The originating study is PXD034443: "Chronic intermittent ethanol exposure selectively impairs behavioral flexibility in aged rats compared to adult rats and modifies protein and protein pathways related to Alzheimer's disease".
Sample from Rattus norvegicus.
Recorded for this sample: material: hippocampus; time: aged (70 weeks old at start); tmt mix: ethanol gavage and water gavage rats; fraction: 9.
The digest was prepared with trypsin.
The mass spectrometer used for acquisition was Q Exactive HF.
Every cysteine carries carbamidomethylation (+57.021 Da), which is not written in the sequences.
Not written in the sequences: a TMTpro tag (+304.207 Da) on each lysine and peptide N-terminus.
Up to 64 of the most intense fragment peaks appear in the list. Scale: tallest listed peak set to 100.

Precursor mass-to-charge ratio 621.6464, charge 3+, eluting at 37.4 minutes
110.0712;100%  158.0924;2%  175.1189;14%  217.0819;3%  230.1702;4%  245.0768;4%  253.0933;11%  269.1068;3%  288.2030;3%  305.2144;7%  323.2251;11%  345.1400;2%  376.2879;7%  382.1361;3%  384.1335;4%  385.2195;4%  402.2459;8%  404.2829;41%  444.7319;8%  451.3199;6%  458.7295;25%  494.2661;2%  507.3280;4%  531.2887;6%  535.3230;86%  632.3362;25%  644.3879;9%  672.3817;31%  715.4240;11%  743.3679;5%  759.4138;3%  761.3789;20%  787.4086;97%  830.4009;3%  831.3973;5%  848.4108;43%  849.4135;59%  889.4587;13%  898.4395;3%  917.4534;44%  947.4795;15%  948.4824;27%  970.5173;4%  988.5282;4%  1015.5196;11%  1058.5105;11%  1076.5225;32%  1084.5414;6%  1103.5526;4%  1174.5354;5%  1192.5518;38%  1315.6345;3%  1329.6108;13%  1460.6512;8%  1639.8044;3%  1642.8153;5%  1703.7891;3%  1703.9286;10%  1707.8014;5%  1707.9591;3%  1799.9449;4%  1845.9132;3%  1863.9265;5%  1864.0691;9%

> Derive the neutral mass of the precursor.
1861.917 Da, from (m/z − 1.00728) × 3.

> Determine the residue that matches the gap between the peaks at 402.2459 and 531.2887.
The gap comes to 129.0428. The residue that fits is glutamate (E), residue mass 129.0426.

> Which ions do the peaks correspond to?
immonium H	110.0712
y1-NH3	158.0924
y1	175.1189
int SE	217.0819
int DE	245.0768
int HD	253.0933
int MH	269.1068
y2	288.2030
whole tag	305.2144
int TEN	345.1400
a1	376.2879
int HDE	382.1361
int MHD	384.1335
y3-NH3	385.2195
y3	402.2459
b1	404.2829
b5++	458.7295
a2	507.3280
y4	531.2887
b2	535.3230
y5	632.3362
a3	644.3879
b3	672.3817
y6-H2O	743.3679
a4	759.4138
y6	761.3789
b4	787.4086
y7-H2O	830.4009
y7	848.4108
b5-H2O	898.4395
y8	947.4795
b6	1015.5196
y9-H2O	1058.5105
y9	1076.5225
b7-H2O	1084.5414

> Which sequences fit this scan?
VMHDEVSETENIR
Confidence in the match: confident

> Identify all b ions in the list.
b1, b2, b3, b4, b5 and b6.

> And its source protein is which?
Ras-specific guanine nucleotide-releasing factor 1 (Rasgrf1, P28818), residues 422 to 434.